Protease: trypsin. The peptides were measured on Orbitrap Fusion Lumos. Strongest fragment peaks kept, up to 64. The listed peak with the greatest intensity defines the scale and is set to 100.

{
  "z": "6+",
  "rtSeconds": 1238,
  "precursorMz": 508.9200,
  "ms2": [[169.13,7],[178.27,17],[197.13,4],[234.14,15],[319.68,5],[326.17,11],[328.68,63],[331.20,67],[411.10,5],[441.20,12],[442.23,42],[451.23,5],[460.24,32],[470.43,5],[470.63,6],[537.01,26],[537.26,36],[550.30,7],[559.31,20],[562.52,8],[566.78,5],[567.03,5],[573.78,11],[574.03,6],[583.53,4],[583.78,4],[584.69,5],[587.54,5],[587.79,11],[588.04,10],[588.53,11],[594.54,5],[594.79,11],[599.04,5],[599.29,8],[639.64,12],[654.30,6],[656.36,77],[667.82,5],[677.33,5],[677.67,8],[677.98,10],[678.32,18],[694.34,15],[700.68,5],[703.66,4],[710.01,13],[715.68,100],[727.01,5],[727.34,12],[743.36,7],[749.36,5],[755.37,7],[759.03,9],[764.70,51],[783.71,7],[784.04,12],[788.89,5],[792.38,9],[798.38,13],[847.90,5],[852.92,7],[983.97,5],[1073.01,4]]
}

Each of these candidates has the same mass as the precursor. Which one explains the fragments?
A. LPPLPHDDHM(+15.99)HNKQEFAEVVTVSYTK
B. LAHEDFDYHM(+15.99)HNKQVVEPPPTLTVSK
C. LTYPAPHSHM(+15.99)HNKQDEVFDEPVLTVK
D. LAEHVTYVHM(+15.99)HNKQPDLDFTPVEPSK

Pick D, LAEHVTYVHM(+15.99)HNKQPDLDFTPVEPSK. How many b and y ions match? 0 for A, 2 for B, 0 for C and 18 for D.

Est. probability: 0.99
Annotation: 169.13 (internal PV-28), 197.13 (internal PV), 234.14 (y(2)), 319.68 (y(6)-18^2), 326.17 (internal PDL), 328.68 (y(6)^2), 331.20 (y(3)), 441.20 (internal PDLD), 442.23 (y(4)-18), 451.23 (b(4)), 460.24 (y(4)), 550.30 (b(5)), 559.31 (y(5)), 599.29 (b(10)^2), 639.64 (b(16)^3), 656.36 (y(6)), 667.82 (b(11)^2), 677.33 (b(17)^3), 677.67 (b(17)^3+i), 715.68 (b(18)^3), 764.70 (b(19)^3), 788.89 (b(13)^2), 798.38 (b(20)^3), 852.92 (b(14)^2), 1073.01 (b(18)^2)